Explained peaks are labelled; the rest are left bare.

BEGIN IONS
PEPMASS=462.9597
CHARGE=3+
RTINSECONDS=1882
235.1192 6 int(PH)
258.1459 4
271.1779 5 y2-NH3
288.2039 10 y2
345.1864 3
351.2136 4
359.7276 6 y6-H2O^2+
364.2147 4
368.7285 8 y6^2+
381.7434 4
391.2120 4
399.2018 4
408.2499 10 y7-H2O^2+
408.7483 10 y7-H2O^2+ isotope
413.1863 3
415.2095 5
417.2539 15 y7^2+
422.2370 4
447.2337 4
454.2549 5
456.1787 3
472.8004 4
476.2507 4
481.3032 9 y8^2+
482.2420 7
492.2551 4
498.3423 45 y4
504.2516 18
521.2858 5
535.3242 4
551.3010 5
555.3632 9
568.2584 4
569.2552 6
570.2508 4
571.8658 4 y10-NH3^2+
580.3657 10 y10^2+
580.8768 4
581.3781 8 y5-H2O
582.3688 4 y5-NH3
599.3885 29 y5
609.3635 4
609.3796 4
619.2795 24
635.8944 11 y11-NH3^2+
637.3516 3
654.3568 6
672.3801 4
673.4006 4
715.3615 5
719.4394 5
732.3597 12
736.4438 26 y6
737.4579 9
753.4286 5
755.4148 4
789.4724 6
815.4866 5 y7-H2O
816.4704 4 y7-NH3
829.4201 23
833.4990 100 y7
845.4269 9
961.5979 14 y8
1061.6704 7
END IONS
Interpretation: VQVVKPHTPLIR (prob. 0.99)
PTMs: none | Calculated monoisotopic mass: 1385.8507 Da | Bond coverage: 7 of 11 | From protein: Alpha-ketoglutarate dehydrogenase component 4 (KGD4, P82909) | Protein positions: 13-24 | Observed mass: 1385.857 Da

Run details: organism=Homo sapiens. Sample details: material: cerebral cortex; clinical group: chronic traumatic encephalopathy; extract: sarkosyl-insoluble fraction. The digestion used trypsin. Measurements were performed with timsTOF Pro as the instrument.